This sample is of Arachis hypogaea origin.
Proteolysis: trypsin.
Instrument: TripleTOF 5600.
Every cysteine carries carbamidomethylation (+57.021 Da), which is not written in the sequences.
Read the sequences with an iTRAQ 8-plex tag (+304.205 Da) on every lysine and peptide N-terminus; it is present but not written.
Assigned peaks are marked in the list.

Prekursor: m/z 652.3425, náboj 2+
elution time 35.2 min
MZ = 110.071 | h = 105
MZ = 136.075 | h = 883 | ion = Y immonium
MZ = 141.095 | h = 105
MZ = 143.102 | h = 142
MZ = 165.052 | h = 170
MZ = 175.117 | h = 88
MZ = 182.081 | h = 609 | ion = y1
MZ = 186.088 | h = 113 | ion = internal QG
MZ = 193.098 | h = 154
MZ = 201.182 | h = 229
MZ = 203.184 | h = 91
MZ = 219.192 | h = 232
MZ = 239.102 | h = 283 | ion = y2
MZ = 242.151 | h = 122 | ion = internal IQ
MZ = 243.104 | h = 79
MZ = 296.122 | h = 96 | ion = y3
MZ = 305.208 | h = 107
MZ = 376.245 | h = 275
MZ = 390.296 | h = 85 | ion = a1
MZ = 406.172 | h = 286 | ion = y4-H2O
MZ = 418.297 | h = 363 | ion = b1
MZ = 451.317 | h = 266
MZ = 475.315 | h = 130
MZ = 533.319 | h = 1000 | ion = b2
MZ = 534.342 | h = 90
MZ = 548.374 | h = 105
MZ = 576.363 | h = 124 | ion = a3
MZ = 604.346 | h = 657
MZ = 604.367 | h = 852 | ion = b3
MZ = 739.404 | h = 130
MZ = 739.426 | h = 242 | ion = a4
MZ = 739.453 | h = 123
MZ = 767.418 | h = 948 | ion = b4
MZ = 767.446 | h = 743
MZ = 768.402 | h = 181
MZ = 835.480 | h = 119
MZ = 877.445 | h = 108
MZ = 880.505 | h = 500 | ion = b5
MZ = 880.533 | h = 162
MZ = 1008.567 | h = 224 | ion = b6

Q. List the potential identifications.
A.
#1 LN[Deamidated]AYIQGGY: 99%

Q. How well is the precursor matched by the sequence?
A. Taking 652.3454 as the calculated m/z, the error equals -4.5 ppm.

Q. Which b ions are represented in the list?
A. b1, b2, b3, b4, b5 and b6.

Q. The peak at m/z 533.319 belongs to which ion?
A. The peak at m/z 533.319 belongs to b2, i.e. the first 2 residues (LN), charge 1+.

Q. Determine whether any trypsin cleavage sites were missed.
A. No site was missed.